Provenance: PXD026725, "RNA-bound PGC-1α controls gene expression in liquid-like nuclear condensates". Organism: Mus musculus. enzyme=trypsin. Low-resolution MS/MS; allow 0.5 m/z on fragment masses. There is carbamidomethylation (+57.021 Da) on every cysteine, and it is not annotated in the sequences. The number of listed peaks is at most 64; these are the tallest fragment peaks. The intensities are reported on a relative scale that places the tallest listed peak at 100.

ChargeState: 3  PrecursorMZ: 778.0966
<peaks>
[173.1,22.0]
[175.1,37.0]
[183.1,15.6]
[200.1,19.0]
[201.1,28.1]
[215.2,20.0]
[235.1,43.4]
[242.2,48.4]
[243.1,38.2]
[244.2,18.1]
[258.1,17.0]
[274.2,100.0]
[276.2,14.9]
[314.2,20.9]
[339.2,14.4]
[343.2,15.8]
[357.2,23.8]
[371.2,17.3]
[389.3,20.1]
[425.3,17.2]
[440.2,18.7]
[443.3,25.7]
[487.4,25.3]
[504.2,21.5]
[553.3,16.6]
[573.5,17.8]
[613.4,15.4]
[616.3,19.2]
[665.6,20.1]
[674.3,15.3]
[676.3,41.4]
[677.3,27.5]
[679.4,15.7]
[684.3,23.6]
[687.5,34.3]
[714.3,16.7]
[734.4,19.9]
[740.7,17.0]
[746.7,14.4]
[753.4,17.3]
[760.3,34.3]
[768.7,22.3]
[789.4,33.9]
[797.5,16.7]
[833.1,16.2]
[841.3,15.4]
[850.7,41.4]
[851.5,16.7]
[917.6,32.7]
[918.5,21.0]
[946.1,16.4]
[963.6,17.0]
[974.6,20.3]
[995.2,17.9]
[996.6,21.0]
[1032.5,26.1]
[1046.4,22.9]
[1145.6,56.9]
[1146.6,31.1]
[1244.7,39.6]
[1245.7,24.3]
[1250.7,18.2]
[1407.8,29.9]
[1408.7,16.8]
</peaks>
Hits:
1. LKTVLELQYVLDKLGDDDVR - 0.99
Mass error: -0.3 ppm | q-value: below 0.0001 | Protein: Caprin-1 (Caprin1, Q60865) | Location: 144-163 | Taxon: Mus musculus | Neutral mass: 2331.268 Da
Peak identities: 274.2 y2 | 1145.6 y10 | 242.2 b2 | 676.3 y6 | 1244.7 y11 | 175.1 y1 | 789.4 y7 | 917.6 y8 | 1146.6 y10 13C | 1407.8 y12 | 1032.5 y9 | 1245.7 y11 13C | 684.3 b6 | 1046.4 y18^2+ | 768.7 y13^2+ | 504.2 y4 | 918.5 y8 13C | 389.3 y3 | 573.5 y10^2+ | 371.2 y3-H2O | 425.3 b4-NH3 | 963.6 b17-H2O^2+ | 740.7 y19^3+ | 1408.7 y12 13C | 797.5 b7 | 553.3 b14^3+ | 946.1 y16^2+ | 343.2 b3